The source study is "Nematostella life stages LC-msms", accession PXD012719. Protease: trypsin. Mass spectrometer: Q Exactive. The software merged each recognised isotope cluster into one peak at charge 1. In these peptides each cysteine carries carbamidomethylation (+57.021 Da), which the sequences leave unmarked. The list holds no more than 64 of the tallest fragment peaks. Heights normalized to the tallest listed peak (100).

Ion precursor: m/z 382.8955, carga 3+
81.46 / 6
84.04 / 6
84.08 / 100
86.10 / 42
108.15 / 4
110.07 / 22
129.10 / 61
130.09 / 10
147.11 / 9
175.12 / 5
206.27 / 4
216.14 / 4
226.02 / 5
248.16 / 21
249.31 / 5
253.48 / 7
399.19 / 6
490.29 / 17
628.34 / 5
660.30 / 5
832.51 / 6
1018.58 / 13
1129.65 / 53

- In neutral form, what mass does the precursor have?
  1145.665 Da, found by subtracting 1.00728 from the m/z and multiplying the difference by 3.

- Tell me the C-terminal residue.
  Lysine, written K.

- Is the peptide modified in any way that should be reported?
  None.

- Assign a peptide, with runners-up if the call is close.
  * KGETLKLETK (99%)

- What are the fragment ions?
  y(1) +K at 147.11, y(2) +T at 248.16, y(4) +LE at 490.29, y(7) +TLK at 832.51, y(9) +GE at 1018.58, y(1)-H2O at 129.10, y(1)-NH3 at 130.09, b(4)-NH3 at 399.19, immonium E-H2O at 84.04, immonium K-NH3 at 84.08, immonium L/I at 86.10

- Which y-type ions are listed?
  y1, y2, y4, y7 and y9.

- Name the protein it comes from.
  Oligomycin sensitivity conferral protein (NEMVEDRAFT_v1g94346, A7RV43), residues 167 to 176.